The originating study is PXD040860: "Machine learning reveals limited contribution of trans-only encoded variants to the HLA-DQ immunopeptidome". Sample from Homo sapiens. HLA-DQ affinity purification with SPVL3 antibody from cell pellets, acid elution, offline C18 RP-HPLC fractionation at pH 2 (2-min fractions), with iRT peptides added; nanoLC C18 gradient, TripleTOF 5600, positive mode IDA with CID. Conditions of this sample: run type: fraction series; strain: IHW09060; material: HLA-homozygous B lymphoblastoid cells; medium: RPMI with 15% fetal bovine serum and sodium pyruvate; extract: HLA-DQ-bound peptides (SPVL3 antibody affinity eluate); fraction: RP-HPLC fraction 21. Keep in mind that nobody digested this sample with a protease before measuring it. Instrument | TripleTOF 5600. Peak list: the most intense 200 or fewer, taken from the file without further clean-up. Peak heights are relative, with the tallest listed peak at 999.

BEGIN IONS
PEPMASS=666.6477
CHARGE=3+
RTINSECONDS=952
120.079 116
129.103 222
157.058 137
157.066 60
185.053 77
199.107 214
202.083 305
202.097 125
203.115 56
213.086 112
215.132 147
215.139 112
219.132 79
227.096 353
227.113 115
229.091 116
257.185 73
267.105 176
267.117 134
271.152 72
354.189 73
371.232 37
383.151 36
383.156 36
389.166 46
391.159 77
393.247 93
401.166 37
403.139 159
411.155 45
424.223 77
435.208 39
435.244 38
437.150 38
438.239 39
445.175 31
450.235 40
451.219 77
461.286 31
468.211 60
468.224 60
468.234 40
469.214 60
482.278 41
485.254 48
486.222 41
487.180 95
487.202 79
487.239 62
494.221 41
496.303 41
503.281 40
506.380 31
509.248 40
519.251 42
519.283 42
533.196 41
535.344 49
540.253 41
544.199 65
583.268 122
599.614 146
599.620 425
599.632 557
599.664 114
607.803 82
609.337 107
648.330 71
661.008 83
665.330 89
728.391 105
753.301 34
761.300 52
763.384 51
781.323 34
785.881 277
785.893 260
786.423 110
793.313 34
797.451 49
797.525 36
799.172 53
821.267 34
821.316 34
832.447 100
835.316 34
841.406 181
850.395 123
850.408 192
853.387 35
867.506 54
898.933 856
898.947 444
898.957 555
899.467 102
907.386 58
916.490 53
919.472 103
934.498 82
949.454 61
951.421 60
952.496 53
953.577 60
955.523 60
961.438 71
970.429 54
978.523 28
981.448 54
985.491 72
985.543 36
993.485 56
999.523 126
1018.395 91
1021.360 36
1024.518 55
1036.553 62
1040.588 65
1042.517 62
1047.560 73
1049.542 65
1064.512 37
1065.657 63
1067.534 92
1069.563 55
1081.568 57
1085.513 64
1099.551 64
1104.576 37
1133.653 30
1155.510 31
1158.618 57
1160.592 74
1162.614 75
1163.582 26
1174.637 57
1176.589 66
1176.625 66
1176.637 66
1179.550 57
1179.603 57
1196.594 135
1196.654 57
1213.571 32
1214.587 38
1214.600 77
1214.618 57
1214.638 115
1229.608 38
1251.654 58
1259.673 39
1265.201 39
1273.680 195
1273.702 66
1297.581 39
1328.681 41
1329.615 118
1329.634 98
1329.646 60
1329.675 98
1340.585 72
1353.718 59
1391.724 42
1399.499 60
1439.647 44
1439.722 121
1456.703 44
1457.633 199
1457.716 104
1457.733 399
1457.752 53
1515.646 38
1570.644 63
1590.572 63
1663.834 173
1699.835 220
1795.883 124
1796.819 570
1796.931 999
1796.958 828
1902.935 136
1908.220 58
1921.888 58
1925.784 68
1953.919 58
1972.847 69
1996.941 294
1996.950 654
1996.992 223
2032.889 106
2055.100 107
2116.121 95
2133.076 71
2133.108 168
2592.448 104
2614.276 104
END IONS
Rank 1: SNPEIQDFMRKKGFGED
Confidence in the match: strong, 90%
Theoretical neutral mass: 1996.9313 Da | Mass error: -5.0 ppm | Explained intensity: 20% | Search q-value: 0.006 | Organism: Homo sapiens | Observed mass: 1996.921 Da | Stretches of unproven order: S1-N2, M9-D17
Identified fragments: 120.079 = imm. F, 185.053 = b2-NH3, 202.083 = b2, 391.159 = QDF internal, 411.155 = b4-NH3, 461.286 = KKGF internal, 486.222 = EIQD internal, 583.268 = PEIQD internal, 599.632 = y15^3, 607.803 = y10^2, 785.893 = y13^2, 841.406 = y14-H2O^2, 850.408 = y14^2, 898.933 = y15^2, 919.472 = y8-NH3, 1049.542 = y9-H2O, 1067.534 = y9, 1196.594 = y10-H2O, 1214.600 = y10, 1329.634 = y11, 1439.647 = y12-H2O, 1457.716 = y12, 1457.733 = b12-NH3, 1699.835 = y14